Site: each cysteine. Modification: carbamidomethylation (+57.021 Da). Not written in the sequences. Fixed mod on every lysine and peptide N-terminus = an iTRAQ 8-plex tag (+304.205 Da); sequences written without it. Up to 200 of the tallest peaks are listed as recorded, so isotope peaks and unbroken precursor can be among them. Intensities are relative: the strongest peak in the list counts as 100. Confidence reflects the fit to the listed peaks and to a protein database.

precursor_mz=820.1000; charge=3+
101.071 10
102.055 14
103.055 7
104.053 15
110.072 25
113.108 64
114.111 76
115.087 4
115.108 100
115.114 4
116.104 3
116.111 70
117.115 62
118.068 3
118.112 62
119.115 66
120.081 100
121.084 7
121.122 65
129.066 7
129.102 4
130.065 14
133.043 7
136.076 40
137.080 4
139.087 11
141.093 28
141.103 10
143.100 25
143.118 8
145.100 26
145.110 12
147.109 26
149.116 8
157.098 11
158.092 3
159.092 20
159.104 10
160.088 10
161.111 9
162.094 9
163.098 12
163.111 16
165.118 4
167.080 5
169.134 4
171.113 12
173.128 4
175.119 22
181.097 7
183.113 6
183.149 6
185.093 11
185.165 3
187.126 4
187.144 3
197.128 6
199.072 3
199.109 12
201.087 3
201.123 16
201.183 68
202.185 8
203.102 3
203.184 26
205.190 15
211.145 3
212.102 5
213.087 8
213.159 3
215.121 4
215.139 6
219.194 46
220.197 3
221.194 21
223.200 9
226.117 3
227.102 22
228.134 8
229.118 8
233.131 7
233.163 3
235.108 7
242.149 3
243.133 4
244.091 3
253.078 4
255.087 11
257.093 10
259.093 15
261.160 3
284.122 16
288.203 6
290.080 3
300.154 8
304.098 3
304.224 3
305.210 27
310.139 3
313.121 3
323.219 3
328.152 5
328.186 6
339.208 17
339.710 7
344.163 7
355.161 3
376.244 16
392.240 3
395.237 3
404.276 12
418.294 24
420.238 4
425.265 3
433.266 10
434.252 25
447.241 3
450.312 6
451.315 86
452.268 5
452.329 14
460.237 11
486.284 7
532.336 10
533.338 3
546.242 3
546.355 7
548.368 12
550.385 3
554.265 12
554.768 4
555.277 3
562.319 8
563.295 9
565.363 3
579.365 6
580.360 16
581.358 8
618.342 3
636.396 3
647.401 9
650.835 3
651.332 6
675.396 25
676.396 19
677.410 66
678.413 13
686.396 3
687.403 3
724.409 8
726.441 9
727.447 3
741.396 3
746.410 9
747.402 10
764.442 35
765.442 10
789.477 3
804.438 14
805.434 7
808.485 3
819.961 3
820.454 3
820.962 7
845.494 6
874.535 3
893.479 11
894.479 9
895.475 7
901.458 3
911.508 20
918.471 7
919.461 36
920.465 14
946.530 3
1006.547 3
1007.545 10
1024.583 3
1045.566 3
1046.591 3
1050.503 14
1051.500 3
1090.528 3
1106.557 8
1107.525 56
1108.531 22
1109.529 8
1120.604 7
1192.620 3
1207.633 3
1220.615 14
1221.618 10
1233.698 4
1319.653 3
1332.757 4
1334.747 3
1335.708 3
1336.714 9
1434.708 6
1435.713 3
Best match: EQLQ[Deamidated]DMGLVDLFSPEK 90%; or EQ[Deamidated]LQDMGLVDLFSPEK 10%
Calculated mass: 2457.2923 Da
Bonds covered: 14 of 15
Observed mass: 2457.278 Da
Assignments (top candidate):
101.071: imm(Q)
102.055: imm(E)
104.053: imm(M)
113.108: reporter
114.111: reporter
115.108: reporter
115.114: reporter
116.104: reporter
116.111: reporter
117.115: reporter
118.112: reporter
119.115: reporter
121.122: reporter
305.210: whole tag
328.186: internal LVD
339.208: y3(2+)
339.710: y3(2+)+i
434.252: b1
451.315: y1
562.319: b2
580.360: y2
581.358: y2+i
647.401: a3
675.396: b3
676.396: b3+i
677.410: y3
678.413: y3+i
764.442: y4
765.442: y4+i
804.438: b4
901.458: b5-H2O
911.508: y5
919.461: b5
920.465: b5+i
1024.583: y6
1050.503: b6
1051.500: b6+i
1107.525: b7
1108.531: b7+i
1109.529: b7+2i
1192.620: a8
1220.615: b8
1221.618: b8+i
1334.747: y9-NH3
1434.708: b10
1435.713: b10+i

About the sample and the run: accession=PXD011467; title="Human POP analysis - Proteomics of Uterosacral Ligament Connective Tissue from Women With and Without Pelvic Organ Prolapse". Derived from Homo sapiens. Recorded for this sample: material: uterosacral ligament connective tissue. Enzyme used for proteolysis: trypsin. The data come from Q Exactive.